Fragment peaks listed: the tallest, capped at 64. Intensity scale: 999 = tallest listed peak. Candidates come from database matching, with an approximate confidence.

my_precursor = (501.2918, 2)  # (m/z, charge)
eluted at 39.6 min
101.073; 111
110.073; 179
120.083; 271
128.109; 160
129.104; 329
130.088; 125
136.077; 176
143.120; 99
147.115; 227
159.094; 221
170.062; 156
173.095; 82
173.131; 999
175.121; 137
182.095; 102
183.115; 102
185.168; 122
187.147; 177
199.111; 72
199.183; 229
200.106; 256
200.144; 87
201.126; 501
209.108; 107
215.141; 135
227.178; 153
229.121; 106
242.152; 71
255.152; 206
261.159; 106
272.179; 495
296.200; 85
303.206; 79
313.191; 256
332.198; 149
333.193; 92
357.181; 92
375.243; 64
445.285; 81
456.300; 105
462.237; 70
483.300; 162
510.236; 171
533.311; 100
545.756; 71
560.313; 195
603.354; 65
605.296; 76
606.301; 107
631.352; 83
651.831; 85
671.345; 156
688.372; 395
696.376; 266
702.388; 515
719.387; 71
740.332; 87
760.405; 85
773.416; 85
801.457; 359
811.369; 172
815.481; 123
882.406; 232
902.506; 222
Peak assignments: y1 +K 147.12 | y2 +N 261.16 | y3 +A 332.20 | y4 +I 445.29 | y5 +D 560.31 | y6 +Q 688.37 | y7 +I 801.46 | y8 +T 902.51 | b2 +VT 201.13 | y1-H2O 129.10 | y1-NH3 130.09 | y6-NH3 671.35 | b2-H2O 183.12 | b3-H2O 296.20 | a2 173.13 | IQD internal 357.18 | imm Q 101.07
First choice: VTIQDIANK
Confidence: 99%
Modified residues: none; Molecular formula: C43H76N12O15; Calculated monoisotopic mass: 1000.5553 Da; Backbone bonds with an ion: 8 of 8; From protein: LacI family DNA-binding transcriptional regulator (C122C_0556, A0A9Q3SY23); Position in protein: 2-10; Order not fixed by the main ion series: none

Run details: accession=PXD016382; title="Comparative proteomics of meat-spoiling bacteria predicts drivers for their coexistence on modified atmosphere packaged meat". The sample: material: bacterial cells; medium: meat simulation medium; time: exponential growth phase. Peptides were produced with trypsin as the protease. Acquired on Q Exactive HF-X with HCD.